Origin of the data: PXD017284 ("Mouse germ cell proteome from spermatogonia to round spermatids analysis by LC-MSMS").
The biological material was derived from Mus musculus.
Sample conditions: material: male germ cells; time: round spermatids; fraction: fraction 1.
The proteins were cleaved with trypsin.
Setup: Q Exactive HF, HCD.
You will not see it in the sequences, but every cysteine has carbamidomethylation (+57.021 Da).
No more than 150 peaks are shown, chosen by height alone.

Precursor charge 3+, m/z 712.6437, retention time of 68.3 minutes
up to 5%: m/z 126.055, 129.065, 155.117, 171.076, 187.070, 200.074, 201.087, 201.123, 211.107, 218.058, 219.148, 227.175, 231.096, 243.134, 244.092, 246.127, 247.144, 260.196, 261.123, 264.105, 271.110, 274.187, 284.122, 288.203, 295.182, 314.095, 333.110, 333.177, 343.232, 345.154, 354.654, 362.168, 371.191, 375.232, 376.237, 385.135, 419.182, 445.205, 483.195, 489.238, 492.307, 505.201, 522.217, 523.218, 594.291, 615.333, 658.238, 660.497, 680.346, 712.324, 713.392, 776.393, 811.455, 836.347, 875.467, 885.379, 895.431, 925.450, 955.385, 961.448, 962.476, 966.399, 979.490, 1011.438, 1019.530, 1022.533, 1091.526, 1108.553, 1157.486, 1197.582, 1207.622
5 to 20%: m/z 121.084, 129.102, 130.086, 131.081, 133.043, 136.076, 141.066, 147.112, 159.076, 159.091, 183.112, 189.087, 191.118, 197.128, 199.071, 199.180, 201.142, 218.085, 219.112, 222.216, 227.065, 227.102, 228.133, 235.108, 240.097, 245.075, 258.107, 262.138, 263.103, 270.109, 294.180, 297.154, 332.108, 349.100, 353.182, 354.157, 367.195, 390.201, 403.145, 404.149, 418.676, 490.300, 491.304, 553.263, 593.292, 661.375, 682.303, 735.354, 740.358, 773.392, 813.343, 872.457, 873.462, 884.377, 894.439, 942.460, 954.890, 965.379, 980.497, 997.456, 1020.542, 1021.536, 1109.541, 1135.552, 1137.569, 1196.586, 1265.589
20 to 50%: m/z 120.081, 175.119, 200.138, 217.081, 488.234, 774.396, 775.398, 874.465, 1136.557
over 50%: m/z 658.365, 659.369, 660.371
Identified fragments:
147.112 y1
333.177 y3
390.201 y4
553.263 y5
682.303 y6
813.343 y7
884.377 y8
997.456 y9
1157.486 y10
219.112 b2
129.102 y1-H2O
130.086 y1-NH3
191.118 a2
120.081 F immonium
133.043 C(cam) immonium
136.076 Y immonium
121.084 F immonium M+1
885.379 y8 M+1
Proposed sequence: AFTEASDGSLCLAMEYGGEK (very likely, 90%)
PTMs: only the fixed ones; Elemental formula: C90H138N22O34S2; Monoisotopic mass: 2134.9187 Da; Share of listed intensity explained: 14%; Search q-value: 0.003; From protein: Lymphokine-activated killer T-cell-originated protein kinase (Pbk, Q9JJ78); Position in protein: 101-120; Observed mass: 2134.909 Da
Likely also present: ASEDFVDPWTVR (2+), giving b2 159.076, y1 175.119, y2 274.187, y3 375.232, b4 403.145, y5 658.365, y6 773.392, y7 872.457, y8 1019.530